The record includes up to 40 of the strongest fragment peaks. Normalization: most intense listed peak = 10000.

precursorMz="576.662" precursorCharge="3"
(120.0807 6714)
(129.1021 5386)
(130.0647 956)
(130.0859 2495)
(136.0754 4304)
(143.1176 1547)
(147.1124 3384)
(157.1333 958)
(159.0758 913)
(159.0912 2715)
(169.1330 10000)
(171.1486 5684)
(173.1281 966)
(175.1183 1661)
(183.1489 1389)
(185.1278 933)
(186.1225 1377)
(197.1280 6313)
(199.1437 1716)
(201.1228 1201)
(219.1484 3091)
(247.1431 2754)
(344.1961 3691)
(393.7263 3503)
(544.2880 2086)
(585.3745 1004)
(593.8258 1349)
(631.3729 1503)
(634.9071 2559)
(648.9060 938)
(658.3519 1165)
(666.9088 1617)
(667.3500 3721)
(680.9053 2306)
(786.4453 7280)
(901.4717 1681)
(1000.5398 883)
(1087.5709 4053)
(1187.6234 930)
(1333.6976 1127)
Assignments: 147.1124 = y1 | 786.4453 = y7 | 393.7263 = y7^2 | 901.4717 = y8 | 1000.5398 = y9 | 1087.5709 = y10 | 544.2880 = y10^2 | 593.8258 = y11^2 | 1333.6976 = y12 | 199.1437 = b2 | 129.1021 = y1-H2O | 130.0859 = y1-NH3 | 658.3519 = y12-H2O^2 | 171.1486 = a2 | 169.1330 = int VP-CO | 173.1281 = int SL-CO | 197.1280 = int VP | 201.1228 = int SL | 219.1484 = int VF-CO | 247.1431 = int VF | 344.1961 = int PVF | 120.0807 = imm F
Likeliest peptide: VVPVFVSVDPARDSLK (confident, 99%)
Chemical formula: C79H130N20O23 | Matched intensity: 71% | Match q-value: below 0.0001 | Protein match: Thioredoxin domain-containing protein (PTTT1_LOCUS21032, A0A8J9SL63) | Residues: 67-82 | Taxon: Phaeodactylum tricornutum | Measured neutral mass: 1726.964 Da

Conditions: Biological source: Phaeodactylum tricornutum. Sample details: material: cells. The sample was digested using trypsin. Data were collected on Q Exactive Plus.